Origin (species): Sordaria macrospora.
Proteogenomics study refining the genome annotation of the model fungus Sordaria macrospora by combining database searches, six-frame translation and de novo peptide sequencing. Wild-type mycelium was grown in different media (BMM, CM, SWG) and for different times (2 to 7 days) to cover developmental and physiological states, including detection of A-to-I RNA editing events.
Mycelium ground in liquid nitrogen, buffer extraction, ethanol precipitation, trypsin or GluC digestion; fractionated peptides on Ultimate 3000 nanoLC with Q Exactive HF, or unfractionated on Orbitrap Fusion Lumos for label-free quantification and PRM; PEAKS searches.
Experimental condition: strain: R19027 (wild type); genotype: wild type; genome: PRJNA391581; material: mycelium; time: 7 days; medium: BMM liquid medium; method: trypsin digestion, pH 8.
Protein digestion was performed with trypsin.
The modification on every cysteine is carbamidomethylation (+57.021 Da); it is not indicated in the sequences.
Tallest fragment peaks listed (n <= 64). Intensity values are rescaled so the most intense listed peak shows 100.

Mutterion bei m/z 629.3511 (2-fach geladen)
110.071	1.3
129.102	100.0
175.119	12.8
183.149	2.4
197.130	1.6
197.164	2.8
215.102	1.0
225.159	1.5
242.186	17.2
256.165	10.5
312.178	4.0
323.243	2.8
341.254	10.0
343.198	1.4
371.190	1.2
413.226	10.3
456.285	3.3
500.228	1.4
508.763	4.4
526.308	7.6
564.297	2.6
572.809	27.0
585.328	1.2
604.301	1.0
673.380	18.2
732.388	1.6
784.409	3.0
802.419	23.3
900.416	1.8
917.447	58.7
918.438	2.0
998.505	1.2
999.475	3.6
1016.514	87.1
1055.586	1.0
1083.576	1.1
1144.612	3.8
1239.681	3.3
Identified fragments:
175.119	y1
312.178	y2
413.226	y3
526.308	y4
673.380	y5
802.419	y6
917.447	y7
1016.514	y8
508.763	y8++
1144.612	y9
572.809	y9++
242.186	b2
341.254	b3
456.285	b4
585.328	b5
732.388	b6
1083.576	b9
784.409	y6-H2O
900.416	y7-NH3
998.505	y8-H2O
564.297	y9-NH3++
225.159	b2-NH3
323.243	b3-H2O
1055.586	a9
215.102	VD internal
343.198	KVD internal
110.071	imm H
Proposed sequence: IKVDEFITHR
Reliability: firm, 99%
Modifications: none | Monoisotopic mass: 1256.6877 Da | Mass error: -0.1 ppm | Matched intensity: 70% | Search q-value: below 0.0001 | Precursor neutral mass: 1256.688 Da | Residues whose order the peaks leave open: none